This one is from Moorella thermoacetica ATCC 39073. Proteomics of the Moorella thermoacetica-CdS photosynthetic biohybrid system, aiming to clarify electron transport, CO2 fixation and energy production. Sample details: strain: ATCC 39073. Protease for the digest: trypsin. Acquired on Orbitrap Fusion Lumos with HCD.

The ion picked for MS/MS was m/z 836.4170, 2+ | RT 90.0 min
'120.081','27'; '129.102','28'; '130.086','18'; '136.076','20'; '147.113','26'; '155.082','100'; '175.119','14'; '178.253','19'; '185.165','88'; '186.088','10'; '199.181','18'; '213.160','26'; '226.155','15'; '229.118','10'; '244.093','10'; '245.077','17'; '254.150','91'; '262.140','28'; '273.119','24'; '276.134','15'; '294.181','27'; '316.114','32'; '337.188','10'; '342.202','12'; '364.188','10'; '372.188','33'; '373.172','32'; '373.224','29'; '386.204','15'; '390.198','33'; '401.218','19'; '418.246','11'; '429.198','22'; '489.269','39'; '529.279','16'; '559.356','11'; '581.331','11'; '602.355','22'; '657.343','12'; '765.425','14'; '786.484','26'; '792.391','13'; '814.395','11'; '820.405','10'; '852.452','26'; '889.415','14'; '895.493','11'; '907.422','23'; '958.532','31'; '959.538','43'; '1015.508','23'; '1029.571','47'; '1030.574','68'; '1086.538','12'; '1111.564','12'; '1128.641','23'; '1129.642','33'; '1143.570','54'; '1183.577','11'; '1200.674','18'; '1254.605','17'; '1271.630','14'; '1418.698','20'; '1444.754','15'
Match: PGVFQGAYSYLVQDK [90%]
Chemical formula: C78H114N18O23
Monoisotopic mass: 1670.8304 Da
Error: -6.6 ppm
Share of listed intensity explained: 62%
Cleavages seen: 13 of 14
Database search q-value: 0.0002
Precursor neutral mass: 1670.819 Da
Residues the ladder does not order: P1-G2
Peak labels:
'120.081','27' = imm(F); '129.102','28' = y1-H2O; '130.086','18' = y1-NH3; '136.076','20' = imm(Y); '147.113','26' = y1; '155.082','100' = b2; '175.119','14' = ?; '178.253','19' = ?; '185.165','88' = int LV-CO; '186.088','10' = int QG; '199.181','18' = ?; '213.160','26' = int LV; '226.155','15' = a3; '229.118','10' = ?; '244.093','10' = int QD; '245.077','17' = ?; '254.150','91' = b3; '262.140','28' = y2; '273.119','24' = ?; '276.134','15' = int FQ; '294.181','27' = ?; '316.114','32' = ?; '337.188','10' = ?; '342.202','12' = ?; '364.188','10' = int SYL; '372.188','33' = y3-H2O; '373.172','32' = y3-NH3; '373.224','29' = a4; '386.204','15' = ?; '390.198','33' = y3; '401.218','19' = b4; '418.246','11' = ?; '429.198','22' = ?; '489.269','39' = y4; '529.279','16' = b5; '559.356','11' = ?; '581.331','11' = ?; '602.355','22' = y5; '657.343','12' = b7; '765.425','14' = y6; '786.484','26' = ?; '792.391','13' = ?; '814.395','11' = ?; '820.405','10' = b8; '852.452','26' = y7; '889.415','14' = b9-H2O; '895.493','11' = ?; '907.422','23' = b9; '958.532','31' = ?; '959.538','43' = ?; '1015.508','23' = y8; '1029.571','47' = ?; '1030.574','68' = ?; '1086.538','12' = y9; '1111.564','12' = ?; '1128.641','23' = ?; '1129.642','33' = ?; '1143.570','54' = y10; '1183.577','11' = b11; '1200.674','18' = ?; '1254.605','17' = y11-NH3; '1271.630','14' = y11; '1418.698','20' = y12; '1444.754','15' = ?